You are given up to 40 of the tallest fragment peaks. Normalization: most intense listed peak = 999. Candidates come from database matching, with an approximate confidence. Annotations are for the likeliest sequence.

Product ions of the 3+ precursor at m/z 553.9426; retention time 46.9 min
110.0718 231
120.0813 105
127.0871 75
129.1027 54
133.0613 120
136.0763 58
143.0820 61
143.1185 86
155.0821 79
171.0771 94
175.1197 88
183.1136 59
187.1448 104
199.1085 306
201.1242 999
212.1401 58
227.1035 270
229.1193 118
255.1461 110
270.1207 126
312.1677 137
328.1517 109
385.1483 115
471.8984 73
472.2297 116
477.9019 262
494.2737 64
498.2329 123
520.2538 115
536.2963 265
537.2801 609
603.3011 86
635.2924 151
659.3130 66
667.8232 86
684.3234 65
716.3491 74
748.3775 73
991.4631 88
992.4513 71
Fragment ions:
mz,ion
133.0613,y1
270.1207,y2
385.1483,y3
498.2329,y4
635.2924,y5
748.3775,y6
991.4631,y8
603.3011,y10++
667.8232,y11++
716.3491,y12++
477.9019,y12+++
229.1193,b2
659.3130,y11-NH3++
201.1242,a2
199.1085,int. PE-CO
227.1035,int. PE
328.1517,int. PET
684.3234,int. PETLNE
110.0718,Imm-H
Possible identities:
  DLPETLNELHLDHN (very high)
Formula: C71H110N20O26
Precursor error: +9.6 ppm
Backbone bonds with an ion: 10 of 13
Measured neutral mass: 1658.806 Da
Peptide ends: one end was not made by the enzyme
Stretches of unproven order: D1-L2, T5-L6, N7-E8

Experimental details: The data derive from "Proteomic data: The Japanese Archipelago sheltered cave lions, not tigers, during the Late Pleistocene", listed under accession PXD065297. Conditions of this sample: organism: Panthera leo; material: bone; setting: modern museum specimen; extract: ammonium bicarbonate extraction, trypsin digestion. The proteins were cleaved with trypsin. The instrument was Orbitrap Exploris 480, and the fragmentation method was HCD.